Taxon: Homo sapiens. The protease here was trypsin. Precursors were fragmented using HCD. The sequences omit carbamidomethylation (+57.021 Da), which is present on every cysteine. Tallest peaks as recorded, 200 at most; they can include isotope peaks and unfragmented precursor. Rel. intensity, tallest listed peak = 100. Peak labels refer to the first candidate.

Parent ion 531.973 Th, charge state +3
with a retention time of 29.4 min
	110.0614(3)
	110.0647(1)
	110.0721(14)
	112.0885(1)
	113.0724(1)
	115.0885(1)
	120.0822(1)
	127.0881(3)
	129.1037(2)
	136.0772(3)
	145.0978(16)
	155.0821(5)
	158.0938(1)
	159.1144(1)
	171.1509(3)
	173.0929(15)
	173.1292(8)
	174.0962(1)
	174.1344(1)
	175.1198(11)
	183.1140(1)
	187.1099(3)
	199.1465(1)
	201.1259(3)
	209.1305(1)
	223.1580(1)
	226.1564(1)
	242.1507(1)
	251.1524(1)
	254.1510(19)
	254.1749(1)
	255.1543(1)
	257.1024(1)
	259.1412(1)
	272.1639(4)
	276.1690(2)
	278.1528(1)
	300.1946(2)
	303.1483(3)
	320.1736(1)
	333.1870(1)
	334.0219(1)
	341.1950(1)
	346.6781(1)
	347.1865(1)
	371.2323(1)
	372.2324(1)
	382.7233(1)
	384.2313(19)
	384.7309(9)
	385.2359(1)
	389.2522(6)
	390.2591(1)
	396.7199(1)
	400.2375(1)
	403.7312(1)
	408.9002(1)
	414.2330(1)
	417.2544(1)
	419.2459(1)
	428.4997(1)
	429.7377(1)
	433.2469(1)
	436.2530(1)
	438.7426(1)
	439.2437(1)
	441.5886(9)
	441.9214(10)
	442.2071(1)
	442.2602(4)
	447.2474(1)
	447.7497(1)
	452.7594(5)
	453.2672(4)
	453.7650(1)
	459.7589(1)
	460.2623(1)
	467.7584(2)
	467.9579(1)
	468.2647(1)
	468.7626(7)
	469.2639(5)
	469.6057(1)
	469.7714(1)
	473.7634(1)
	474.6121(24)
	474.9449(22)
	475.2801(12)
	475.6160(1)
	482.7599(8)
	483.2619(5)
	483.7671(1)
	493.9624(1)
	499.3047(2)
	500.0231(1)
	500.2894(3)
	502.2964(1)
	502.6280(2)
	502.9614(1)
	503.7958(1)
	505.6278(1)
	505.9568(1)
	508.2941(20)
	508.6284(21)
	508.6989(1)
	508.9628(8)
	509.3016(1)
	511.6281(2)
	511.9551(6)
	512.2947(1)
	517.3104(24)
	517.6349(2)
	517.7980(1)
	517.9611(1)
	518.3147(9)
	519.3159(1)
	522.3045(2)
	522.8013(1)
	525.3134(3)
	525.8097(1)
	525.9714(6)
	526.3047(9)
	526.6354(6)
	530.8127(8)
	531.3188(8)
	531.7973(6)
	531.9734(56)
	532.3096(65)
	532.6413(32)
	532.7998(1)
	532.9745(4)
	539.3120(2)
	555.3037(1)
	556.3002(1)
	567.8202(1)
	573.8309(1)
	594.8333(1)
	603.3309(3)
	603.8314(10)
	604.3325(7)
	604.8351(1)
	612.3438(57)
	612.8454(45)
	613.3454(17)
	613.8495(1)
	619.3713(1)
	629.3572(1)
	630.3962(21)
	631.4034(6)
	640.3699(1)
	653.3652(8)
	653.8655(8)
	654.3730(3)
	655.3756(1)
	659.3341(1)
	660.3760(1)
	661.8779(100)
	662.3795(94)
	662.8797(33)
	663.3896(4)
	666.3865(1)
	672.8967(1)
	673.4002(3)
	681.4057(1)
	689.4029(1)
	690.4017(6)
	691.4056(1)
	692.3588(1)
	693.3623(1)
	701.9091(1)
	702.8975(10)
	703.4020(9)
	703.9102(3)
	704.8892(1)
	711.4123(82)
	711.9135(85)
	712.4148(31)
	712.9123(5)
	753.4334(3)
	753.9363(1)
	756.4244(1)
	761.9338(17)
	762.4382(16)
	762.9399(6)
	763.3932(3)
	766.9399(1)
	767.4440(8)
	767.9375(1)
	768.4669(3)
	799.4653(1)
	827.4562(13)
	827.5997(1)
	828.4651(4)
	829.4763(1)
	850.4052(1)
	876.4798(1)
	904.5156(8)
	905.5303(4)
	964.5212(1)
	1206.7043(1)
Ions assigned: 175.1198 is y1; 276.1690 is y2; 389.2522 is y3; 517.3104 is y4; 630.3962 is y5; 767.4440 is y6; 384.2313 is y6++; 904.5156 is y7; 452.7594 is y7++; 612.3438 is y9++; 661.8779 is y10++; 441.5886 is y10+++; 711.4123 is y11++; 474.6121 is y11+++; 761.9338 is y12++; 508.2941 is y12+++; 173.0929 is b2; 272.1639 is b3; 371.2323 is b4; 690.4017 is b6; 827.4562 is b7; 414.2330 is b7++; 964.5212 is b8; 482.7599 is b8++; 539.3120 is b9++; 603.3309 is b10++; 158.0938 is y1-NH3; 259.1412 is y2-NH3; 372.2324 is y3-NH3; 499.3047 is y4-H2O; 500.2894 is y4-NH3; 522.3045 is y8-NH3++; 603.8314 is y9-NH3++; 653.3652 is y10-NH3++; 702.8975 is y11-NH3++; 753.4334 is y12-NH3++; 155.0821 is b2-H2O; 254.1510 is b3-H2O; 473.7634 is b8-H2O++; 145.0978 is a2; 799.4653 is a7; 525.9714 is prec-H2O+++; 526.3047 is prec-NH3+++; 531.9734 is prec+++; 171.1509 is internal VV-CO; 173.1292 is internal TV-CO; 183.1140 is internal TV-H2O; 199.1465 is internal VV; 201.1259 is internal TV; 223.1580 is internal HL-CO; 242.1507 is internal LQ; 251.1524 is internal HL; 300.1946 is internal TVV; 320.1736 is internal YR; 518.3147 is internal VVYR; 556.3002 is internal VYRH; 110.0721 is imm(H); 112.0885 is imm(R-NH3); 136.0772 is imm(Y); 174.0962 is b2 isotope; 174.1344 is internal TV-CO isotope; 255.1543 is b3-H2O isotope; 384.7309 is y6++ isotope; 385.2359 is y6++ 2nd isotope; 390.2591 is y3 isotope; 441.9214 is y10+++ isotope; 442.2602 is y10+++ 2nd isotope; 474.9449 is y11+++ isotope; 475.2801 is y11+++ 2nd isotope; 475.6160 is y11+++ 3rd isotope; 483.2619 is b8++ isotope; 483.7671 is b8++ 2nd isotope; 508.6284 is y12+++ isotope; 508.9628 is y12+++ 2nd isotope; 509.3016 is y12+++ 3rd isotope; 519.3159 is internal VVYR isotope; 522.8013 is y8-NH3++ isotope; 526.6354 is prec-NH3+++ isotope; 532.3096 is prec+++ isotope; 532.6413 is prec+++ 2nd isotope; 532.9745 is prec+++ 3rd isotope; 604.3325 is y9-NH3++ isotope; 604.8351 is y9-NH3++ 2nd isotope; 612.8454 is y9++ isotope; 613.3454 is y9++ 2nd isotope; 613.8495 is y9++ 3rd isotope; 631.4034 is y5 isotope; 653.8655 is y10-NH3++ isotope; 654.3730 is y10-NH3++ 2nd isotope; 662.3795 is y10++ isotope; 662.8797 is y10++ 2nd isotope; 691.4056 is b6 isotope; 703.4020 is y11-NH3++ isotope; 703.9102 is y11-NH3++ 2nd isotope; 711.9135 is y11++ isotope; 712.4148 is y11++ 2nd isotope; 712.9123 is y11++ 3rd isotope; 753.9363 is y12-NH3++ isotope; 762.4382 is y12++ isotope; 762.9399 is y12++ 2nd isotope; 828.4651 is b7 isotope
Peptide: ATVVYRHHLQLTR
Posterior probability: 99%
Theoretical neutral mass: 1592.8899 Da; Explained intensity: 89%; Backbone bonds with an ion: 11 of 12; Precursor neutral mass: 1592.897 Da